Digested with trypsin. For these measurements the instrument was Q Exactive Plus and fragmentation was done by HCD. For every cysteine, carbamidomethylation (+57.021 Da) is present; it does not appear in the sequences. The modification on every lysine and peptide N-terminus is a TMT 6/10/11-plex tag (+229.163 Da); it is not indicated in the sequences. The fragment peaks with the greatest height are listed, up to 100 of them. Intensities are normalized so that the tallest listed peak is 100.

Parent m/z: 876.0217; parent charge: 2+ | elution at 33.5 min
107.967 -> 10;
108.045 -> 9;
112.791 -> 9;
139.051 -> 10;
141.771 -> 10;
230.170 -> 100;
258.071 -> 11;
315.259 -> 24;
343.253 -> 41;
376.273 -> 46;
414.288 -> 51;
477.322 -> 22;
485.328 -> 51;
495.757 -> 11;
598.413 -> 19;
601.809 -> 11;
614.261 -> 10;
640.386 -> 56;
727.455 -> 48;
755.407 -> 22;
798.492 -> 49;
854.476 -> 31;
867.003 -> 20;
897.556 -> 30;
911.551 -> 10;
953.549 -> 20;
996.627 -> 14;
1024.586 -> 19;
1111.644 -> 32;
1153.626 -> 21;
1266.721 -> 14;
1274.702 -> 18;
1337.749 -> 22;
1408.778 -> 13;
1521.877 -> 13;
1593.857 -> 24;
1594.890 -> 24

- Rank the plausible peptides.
  IAALEAVVDYTK (confidence 99%)

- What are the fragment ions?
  {"230.17": "intact tag", "640.39": "y3", "485.33": "b3", "414.29": "b2", "798.49": "b6", "727.46": "b5", "376.27": "y1", "343.25": "b1", "1111.64": "b9", "854.48": "y5", "897.56": "b7", "315.26": "a1", "1337.75": "y10", "755.41": "y4", "477.32": "y2", "1153.63": "y8", "953.55": "y6", "867.00": "prec-H2O 2+", "598.41": "b4", "1024.59": "y7", "1274.70": "b10", "996.63": "b8", "1266.72": "y9", "1408.78": "y11"}

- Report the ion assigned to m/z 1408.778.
  At m/z 1408.778: y11, corresponding to the last 11 residues (AALEAVVDYTK), charge 1+.